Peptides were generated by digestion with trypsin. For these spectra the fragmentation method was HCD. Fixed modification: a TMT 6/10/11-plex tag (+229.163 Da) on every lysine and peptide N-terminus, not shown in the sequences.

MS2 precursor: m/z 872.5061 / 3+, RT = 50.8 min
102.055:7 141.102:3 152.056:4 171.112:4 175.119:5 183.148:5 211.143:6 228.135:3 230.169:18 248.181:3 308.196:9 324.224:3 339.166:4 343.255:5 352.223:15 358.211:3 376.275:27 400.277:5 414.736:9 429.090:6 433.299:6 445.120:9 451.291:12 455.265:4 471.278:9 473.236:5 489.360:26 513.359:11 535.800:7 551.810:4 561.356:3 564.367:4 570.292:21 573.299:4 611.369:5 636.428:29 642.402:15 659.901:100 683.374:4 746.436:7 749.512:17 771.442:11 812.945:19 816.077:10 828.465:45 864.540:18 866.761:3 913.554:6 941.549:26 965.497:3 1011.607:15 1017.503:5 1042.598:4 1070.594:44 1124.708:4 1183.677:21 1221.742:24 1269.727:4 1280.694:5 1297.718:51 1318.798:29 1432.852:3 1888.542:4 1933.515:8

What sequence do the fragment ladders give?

At charge 3+, a precursor m/z of 872.5061 gives a neutral mass of 2614.496 Da.

y-ion ladder, read starting at the C-terminus, from H2O plus a proton (19.018):
y1 376.275: +357.257 = K(+229.16)
y2 489.360: +113.085 = L/I
y3 636.428: +147.068 = F
y4 749.512: +113.084 = L/I
y5 864.540: +115.028 = D
y6 1011.607: +147.067 = F
y8 1221.742: +210.135 = tentatively L/I + P, order unknown
y9 1318.798: +97.056 = P
y10 1432.852: +114.054 = N
Final y -> MH+: 1182.65 = a gap, not read here

Start at 1.007 (a proton) and follow the b series from the N-terminus:
b1 343.255: +342.248 = L/I with the terminal +229.16
b2 400.277: +57.022 = G
b3 513.359: +113.082 = L/I
b4 642.402: +129.043 = E
b5 771.442: +129.040 = E
b6 828.465: +57.023 = G
b7 941.549: +113.084 = L/I
b8 1070.594: +129.045 = E
b9 1183.677: +113.083 = L/I
b10 1297.718: +114.041 = N

From these steps alone: LGLEEGLELNP<gap 210.135>FDLFLK. I and L are not distinguished.

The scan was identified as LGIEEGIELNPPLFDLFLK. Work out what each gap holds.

PL weighs 210.137, for the gap of 210.135.
Calculated mass 2614.503 Da; observed 2614.496 Da.

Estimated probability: 90%
Peaks accounted for:
- y(1), 376.275
- y(2), 489.360
- y(3), 636.428
- y(4), 749.512
- y(5), 864.540
- y(6), 1011.607
- y(8), 1221.742
- y(9), 1318.798
- y(9)++, 659.901
- y(10), 1432.852
- b(1), 343.255
- b(2), 400.277
- b(3), 513.359
- b(4), 642.402
- b(5), 771.442
- b(6), 828.465
- b(7), 941.549
- b(8), 1070.594
- b(9), 1183.677
- b(10), 1297.718
- b(10)-NH3, 1280.694
- a(7), 913.554
- a(8), 1042.598
- a(10), 1269.727
- internal-GI, 171.112
- internal-PL-CO, 183.148
- internal-PL, 211.143
- internal-LN, 228.135
- internal-PPL, 308.196
- internal-PLF, 358.211
- internal-PPLF, 455.265
- internal-PLFD, 473.236
- internal-PPLFD, 570.292
- internal-PPLFDL, 683.374
- imm(E), 102.055
- whole tag, 230.169